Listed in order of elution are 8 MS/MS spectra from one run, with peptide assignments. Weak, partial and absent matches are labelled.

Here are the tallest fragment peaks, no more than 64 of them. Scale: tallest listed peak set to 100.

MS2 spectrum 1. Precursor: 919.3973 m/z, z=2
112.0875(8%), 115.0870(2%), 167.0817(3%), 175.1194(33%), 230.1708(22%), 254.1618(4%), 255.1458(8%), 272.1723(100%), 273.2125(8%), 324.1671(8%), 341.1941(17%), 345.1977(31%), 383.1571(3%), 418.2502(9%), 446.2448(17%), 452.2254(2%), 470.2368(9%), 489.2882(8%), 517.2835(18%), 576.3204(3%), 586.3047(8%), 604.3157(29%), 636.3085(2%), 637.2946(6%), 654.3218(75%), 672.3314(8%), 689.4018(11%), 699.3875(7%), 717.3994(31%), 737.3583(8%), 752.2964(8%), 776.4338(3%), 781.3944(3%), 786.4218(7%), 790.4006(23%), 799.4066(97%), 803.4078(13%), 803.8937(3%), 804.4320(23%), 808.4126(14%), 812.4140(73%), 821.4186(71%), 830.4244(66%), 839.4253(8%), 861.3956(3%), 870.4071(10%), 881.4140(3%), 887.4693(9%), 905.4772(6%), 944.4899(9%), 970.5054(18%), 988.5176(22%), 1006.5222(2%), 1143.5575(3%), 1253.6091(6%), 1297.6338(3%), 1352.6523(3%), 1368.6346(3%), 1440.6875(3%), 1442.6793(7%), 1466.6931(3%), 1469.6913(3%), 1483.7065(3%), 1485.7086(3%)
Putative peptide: (+229.16)-DTASLSTT(+79.97)PSES(+79.97)PR
Conf.: 0.98
Share of listed intensity explained: 52%
Explained peaks:
immonium R-17: 112.0875
y1: 175.1194
cleaved tag: 230.1708
y2-18: 254.1618
y2-17: 255.1458
y2: 272.1723
y3-98: 341.1941
b1: 345.1977
a2: 418.2502
b2: 446.2448
y4-98: 470.2368
a3: 489.2882
b3: 517.2835
a4: 576.3204
b4-18: 586.3047
b4: 604.3157
y6-98: 654.3218
a5: 689.4018
b5-18: 699.3875
b5: 717.3994
y6: 752.2964
a6: 776.4338
b6-18: 786.4218
b6: 804.4320
prec-98^2: 870.4071
b7-18: 887.4693
b7: 905.4772
b8-98: 988.5176

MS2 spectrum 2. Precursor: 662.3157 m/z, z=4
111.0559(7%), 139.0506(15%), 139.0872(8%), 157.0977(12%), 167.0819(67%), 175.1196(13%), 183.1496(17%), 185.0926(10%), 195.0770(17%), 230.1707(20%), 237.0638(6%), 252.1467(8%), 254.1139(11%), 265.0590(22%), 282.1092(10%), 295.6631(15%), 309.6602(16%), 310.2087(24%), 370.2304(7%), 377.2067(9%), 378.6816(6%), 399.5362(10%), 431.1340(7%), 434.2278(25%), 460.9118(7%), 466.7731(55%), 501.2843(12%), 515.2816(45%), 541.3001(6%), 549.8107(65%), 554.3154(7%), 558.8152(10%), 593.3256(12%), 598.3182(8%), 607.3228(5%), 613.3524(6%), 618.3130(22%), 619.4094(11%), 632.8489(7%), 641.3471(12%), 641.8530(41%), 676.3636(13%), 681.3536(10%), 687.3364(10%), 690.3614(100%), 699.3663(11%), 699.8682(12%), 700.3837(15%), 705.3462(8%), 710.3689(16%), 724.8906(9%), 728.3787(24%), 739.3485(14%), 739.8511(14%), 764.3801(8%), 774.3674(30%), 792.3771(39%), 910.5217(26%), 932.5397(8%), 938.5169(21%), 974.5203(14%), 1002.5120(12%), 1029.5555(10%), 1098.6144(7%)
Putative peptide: (+229.16)-M(+15.99)GPSSSPIPS(+79.97)PSPS(+79.97)PTDSK(+229.16)R
Conf.: 0.60
Other candidates: (+229.16)-M(+15.99)GPSSSPIPS(+79.97)PS(+79.97)PSPTDSK(+229.16)R [0.35]
Explained peaks (top candidate):
y1: 175.1196
cleaved tag: 230.1707
y3^2: 310.2087
b2-64: 370.2304
b1: 377.2067
y8^3: 399.5362
b2: 434.2278
y6^2: 466.7731
y7-98^2: 501.2843
y8-98^2: 549.8107
b4-64: 554.3154
y9-98^2: 593.3256
b4: 618.3130
y3: 619.4094
b5-64: 641.3471
y10-98^2: 641.8530
b5-18: 687.3364
b5: 705.3462
b6-64: 728.3787
a6: 764.3801
b6-18: 774.3674
b6: 792.3771
y6: 932.5397
b8-64: 938.5169
a8: 974.5203
b8: 1002.5120
y8-98: 1098.6144

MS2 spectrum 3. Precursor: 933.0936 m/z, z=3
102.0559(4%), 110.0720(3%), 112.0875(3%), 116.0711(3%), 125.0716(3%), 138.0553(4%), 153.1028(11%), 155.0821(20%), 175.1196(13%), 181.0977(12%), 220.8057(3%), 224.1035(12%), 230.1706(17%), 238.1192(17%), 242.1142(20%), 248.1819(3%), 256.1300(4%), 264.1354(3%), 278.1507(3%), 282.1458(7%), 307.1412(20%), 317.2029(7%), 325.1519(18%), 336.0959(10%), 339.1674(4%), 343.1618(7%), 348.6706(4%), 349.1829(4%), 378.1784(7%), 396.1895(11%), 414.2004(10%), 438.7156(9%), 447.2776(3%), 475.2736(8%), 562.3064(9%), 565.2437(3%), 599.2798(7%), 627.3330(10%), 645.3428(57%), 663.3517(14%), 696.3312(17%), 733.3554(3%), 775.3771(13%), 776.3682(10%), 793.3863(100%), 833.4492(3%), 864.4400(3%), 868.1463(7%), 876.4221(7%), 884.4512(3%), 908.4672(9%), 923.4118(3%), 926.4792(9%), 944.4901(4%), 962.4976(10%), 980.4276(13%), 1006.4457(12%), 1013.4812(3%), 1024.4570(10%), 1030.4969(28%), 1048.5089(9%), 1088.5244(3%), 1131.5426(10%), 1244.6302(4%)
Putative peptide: (+229.16)-SGTSTPT(+79.97)TPGSTAITPGT(+79.97)PPSYSSR
Conf.: 0.20
Other candidates: (+229.16)-SGTSTPTT(+79.97)PGSTAITPGT(+79.97)PPSYSSR [0.20]; (+229.16)-SGTSTPTTPGS(+79.97)TAITPGT(+79.97)PPSYSSR [0.15]; (+229.16)-SGTSTPTTPGST(+79.97)AITPGT(+79.97)PPSYSSR [0.10]
Explained peaks (top candidate):
immonium R-17: 112.0875
internal PG: 155.0821
y1: 175.1196
internal PGS-18: 224.1035
cleaved tag: 230.1706
internal TPG-18: 238.1192
internal PGS: 242.1142
internal TPG: 256.1300
internal PPS-18: 264.1354
internal PPS: 282.1458
b1: 317.2029
internal PGT(+79.97): 336.0959
internal TPGS: 343.1618
y6^2: 348.6706
y3: 349.1829
internal PGSTA: 414.2004
y8-98^2: 438.7156
a3: 447.2776
b3: 475.2736
b4: 562.3064
y5: 599.2798
b5-18: 645.3428
b5: 663.3517
y6: 696.3312
y7-18: 775.3771
y7-17: 776.3682
y7: 793.3863
y8-98: 876.4221
b7-18: 923.4118
b8-98: 944.4901
b8-18: 1024.4570
y10-98: 1030.4969
y11-98: 1131.5426
y12-98: 1244.6302

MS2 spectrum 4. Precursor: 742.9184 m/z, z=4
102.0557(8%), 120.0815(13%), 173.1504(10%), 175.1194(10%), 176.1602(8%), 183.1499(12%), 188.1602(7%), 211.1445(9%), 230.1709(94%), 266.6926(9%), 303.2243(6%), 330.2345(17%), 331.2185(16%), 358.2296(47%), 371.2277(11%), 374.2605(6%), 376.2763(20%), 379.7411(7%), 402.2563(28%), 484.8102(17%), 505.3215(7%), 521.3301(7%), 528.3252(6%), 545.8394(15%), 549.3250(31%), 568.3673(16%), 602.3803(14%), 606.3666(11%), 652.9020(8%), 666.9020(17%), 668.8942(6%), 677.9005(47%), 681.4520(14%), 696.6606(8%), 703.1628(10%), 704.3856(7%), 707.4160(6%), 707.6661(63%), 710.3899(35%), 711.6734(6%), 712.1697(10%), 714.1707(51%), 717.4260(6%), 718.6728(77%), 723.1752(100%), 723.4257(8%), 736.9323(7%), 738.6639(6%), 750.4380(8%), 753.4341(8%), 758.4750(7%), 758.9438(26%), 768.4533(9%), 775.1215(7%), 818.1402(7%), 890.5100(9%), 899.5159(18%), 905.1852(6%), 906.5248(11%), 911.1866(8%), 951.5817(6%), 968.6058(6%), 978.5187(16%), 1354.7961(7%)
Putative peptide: (+229.16)-TAFPSK(+229.16)LETT(+79.97)PTTSPLPERK(+229.16)
Conf.: 0.95
Share of listed intensity explained: 40%
Explained peaks:
immonium E: 102.0557
immonium F: 120.0815
cleaved tag: 230.1709
y2^2: 266.6926
a1: 303.2243
b1: 331.2185
y4-17^2: 371.2277
a2: 374.2605
y1: 376.2763
y4^2: 379.7411
b2: 402.2563
y6^2: 484.8102
a3: 521.3301
y7^2: 528.3252
b6^2: 545.8394
b3: 549.3250
b7^2: 602.3803
b8^2: 666.9020
y10-18^2: 668.8942
y10^2: 677.9005
b9^2: 717.4260
prec-17^4: 738.6639
y4: 758.4750
b10-98^2: 758.9438
y6-17: 951.5817
y6: 968.6058
y10: 1354.7961

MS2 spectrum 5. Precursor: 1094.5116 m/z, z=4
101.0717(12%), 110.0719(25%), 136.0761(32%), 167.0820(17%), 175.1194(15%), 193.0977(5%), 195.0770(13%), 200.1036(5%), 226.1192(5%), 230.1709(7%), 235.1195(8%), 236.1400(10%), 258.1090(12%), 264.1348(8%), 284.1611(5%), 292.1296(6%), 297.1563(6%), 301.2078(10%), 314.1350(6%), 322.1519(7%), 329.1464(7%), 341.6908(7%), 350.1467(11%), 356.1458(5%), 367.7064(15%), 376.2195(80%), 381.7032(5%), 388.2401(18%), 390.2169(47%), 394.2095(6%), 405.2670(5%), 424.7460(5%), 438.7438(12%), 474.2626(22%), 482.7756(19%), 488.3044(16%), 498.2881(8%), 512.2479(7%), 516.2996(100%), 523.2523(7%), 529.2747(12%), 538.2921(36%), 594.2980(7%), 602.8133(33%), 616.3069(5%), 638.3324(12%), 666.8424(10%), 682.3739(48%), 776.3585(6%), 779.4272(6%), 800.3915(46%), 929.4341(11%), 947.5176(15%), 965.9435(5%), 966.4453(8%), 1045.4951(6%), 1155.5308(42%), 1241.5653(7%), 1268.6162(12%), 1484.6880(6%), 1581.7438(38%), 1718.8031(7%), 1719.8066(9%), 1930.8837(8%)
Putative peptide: (+229.16)-ASQPS(+79.97)PPAQEAGYSTLAQSYTPDHPSELPEEPSSPQER
Conf.: 0.90
Share of listed intensity explained: 62%
Explained peaks:
immonium Q: 101.0717
immonium H: 110.0719
immonium Y: 136.0761
y1: 175.1194
internal AQ: 200.1036
internal QP: 226.1192
cleaved tag: 230.1709
internal HP: 235.1195
internal QE: 258.1090
internal AGY: 292.1296
internal PAQ: 297.1563
b1: 301.2078
internal TPD: 314.1350
internal HPS: 322.1519
internal AQE: 329.1464
internal PDH: 350.1467
internal PEE: 356.1458
b2: 388.2401
internal PPAQ: 394.2095
a3: 488.3044
b3-18: 498.2881
y4-17: 512.2479
b3: 516.2996
internal PPAQE: 523.2523
y4: 529.2747
y5: 616.3069
b5-98: 682.3739
b6-98: 779.4272
y7: 800.3915
y8: 929.4341
b8-98: 947.5176
y17^2: 965.9435
y17^2 M+1: 966.4453
b8: 1045.4951
y10: 1155.5308
y11: 1268.6162
y13: 1484.6880
y14: 1581.7438
y15: 1718.8031
y15 M+1: 1719.8066
y17: 1930.8837

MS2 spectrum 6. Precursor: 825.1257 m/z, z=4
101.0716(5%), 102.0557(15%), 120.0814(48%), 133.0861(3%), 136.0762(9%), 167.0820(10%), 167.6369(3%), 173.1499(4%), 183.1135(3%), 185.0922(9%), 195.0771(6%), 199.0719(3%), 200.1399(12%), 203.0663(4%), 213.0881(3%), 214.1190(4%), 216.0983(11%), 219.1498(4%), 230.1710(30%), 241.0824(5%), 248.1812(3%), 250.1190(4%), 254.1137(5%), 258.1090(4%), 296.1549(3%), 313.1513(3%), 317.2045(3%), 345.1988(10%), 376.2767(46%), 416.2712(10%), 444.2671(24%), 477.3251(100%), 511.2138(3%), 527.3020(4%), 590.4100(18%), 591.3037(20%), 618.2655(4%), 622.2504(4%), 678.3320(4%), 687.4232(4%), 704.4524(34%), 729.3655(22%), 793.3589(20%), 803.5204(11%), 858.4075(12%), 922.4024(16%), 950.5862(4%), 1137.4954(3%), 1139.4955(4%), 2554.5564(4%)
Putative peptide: (+229.16)-DVM(+15.99)SDETNNEETES(+79.97)PSQEFVNITK(+229.16)
Conf.: 0.70
Other candidates: (+229.16)-DVM(+15.99)SDETNNEETESPS(+79.97)QEFVNITK(+229.16) [0.15]; (+229.16)-DVM(+15.99)SDETNNEET(+79.97)ESPSQEFVNITK(+229.16) [0.10]
Explained peaks (top candidate):
immonium Q: 101.0716
immonium E: 102.0557
immonium F: 120.0814
internal PS-18: 167.0820
internal PS: 185.0922
internal SD: 203.0663
internal VN: 214.1190
internal TN: 216.0983
cleaved tag: 230.1710
internal QE: 258.1090
internal PSQ: 313.1513
a1: 317.2045
b1: 345.1988
y1: 376.2767
a2: 416.2712
b2: 444.2671
y2: 477.3251
b3-64: 527.3020
y3: 590.4100
b3: 591.3037
b4: 678.3320
y4-17: 687.4232
y4: 704.4524
b5-64: 729.3655
b5: 793.3589
y5: 803.5204
b6-64: 858.4075
b6: 922.4024
y6: 950.5862
b8: 1137.4954

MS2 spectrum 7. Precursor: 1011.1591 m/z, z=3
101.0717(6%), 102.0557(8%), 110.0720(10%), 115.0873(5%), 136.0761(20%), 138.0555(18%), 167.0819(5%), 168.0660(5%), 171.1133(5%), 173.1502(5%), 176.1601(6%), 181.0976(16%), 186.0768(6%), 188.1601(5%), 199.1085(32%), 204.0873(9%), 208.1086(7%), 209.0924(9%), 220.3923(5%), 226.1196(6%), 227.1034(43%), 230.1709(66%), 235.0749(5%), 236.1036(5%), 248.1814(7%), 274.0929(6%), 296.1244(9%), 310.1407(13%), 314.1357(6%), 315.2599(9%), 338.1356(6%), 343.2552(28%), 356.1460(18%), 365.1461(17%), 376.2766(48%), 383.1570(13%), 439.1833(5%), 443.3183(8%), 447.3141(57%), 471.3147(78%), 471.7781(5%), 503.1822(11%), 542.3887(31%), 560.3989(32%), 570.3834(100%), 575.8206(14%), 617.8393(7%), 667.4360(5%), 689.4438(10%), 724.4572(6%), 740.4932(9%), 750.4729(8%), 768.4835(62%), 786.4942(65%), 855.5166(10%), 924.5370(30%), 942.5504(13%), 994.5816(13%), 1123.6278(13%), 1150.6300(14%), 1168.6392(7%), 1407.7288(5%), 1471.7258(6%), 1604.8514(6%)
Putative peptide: (+229.16)-LQVPTPEEM(+15.99)SNLT(+79.97)PESS(+79.97)PELAK(+229.16)
Conf.: 0.90
Share of listed intensity explained: 77%
Explained peaks:
immonium Q: 101.0717
immonium E: 102.0557
internal PT-28: 171.1133
internal PT-18: 181.0976
internal PT: 199.1085
internal PE-18: 209.0924
internal PE: 227.1034
cleaved tag: 230.1709
internal M(+15.99)S: 235.0749
internal PES-18: 296.1244
internal PES: 314.1357
a1: 315.2599
internal PEE-18: 338.1356
b1: 343.2552
internal PEE: 356.1460
y1: 376.2766
a2: 443.3183
y2: 447.3141
b2: 471.3147
y7-98^2: 471.7781
internal PEEM(+15.99): 503.1822
a3: 542.3887
y3: 560.3989
b3: 570.3834
b4: 667.4360
y4: 689.4438
a5: 740.4932
b5-18: 750.4729
b5: 768.4835
y5: 786.4942
y6-98: 855.5166
y7-98: 942.5504
b7: 994.5816
b8: 1123.6278
y9-98: 1168.6392
b11-64: 1407.7288
b11: 1471.7258

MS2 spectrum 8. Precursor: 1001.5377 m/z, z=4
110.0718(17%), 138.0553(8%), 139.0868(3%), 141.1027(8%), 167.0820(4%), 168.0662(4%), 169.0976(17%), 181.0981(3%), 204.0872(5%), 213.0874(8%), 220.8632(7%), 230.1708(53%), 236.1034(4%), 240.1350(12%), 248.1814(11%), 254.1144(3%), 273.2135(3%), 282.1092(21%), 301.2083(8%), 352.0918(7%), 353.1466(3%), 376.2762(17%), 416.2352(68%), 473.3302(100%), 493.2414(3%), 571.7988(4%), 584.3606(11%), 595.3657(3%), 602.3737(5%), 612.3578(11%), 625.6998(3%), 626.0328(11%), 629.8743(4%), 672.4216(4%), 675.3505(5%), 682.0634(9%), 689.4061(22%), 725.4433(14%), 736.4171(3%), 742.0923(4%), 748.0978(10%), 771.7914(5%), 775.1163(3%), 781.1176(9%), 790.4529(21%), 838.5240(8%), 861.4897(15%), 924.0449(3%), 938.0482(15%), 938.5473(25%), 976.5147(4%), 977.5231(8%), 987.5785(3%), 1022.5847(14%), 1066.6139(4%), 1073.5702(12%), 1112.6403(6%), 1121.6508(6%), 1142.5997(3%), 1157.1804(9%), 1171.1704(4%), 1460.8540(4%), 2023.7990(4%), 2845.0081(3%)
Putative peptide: (+229.16)-ADPVLLNNHSNLK(+229.16)PAPTVPAAPSS(+79.97)PDATSEPK(+229.16)
Conf.: 0.90
Share of listed intensity explained: 73%
Explained peaks:
immonium H: 110.0718
internal PA-28: 141.1027
internal PA: 169.0976
internal DP: 213.0874
cleaved tag: 230.1708
internal PAA: 240.1350
a1: 273.2135
b1: 301.2083
internal PSS(+79.97): 352.0918
y1: 376.2762
b2: 416.2352
y2: 473.3302
y9-98^2: 571.7988
y3-18: 584.3606
y3: 602.3737
b4: 612.3578
b13^3: 625.6998
internal SNLK(+229.16): 672.4216
y4: 689.4061
b5: 725.4433
y5: 790.4529
b6: 838.5240
y6: 861.4897
b13^2: 938.0482
b13^2 M+1: 938.5473
y7: 976.5147
b24^3: 977.5231
b8: 1066.6139
y8: 1073.5702
b17-17^2: 1112.6403
y9-98: 1142.5997

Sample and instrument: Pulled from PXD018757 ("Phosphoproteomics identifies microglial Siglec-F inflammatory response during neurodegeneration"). The specimen is from Mus musculus. The sample: method: TMT labelled, phosphopeptide enrichment, LC-MS/MS. The protease used was trypsin. The data were collected using HCD fragmentation.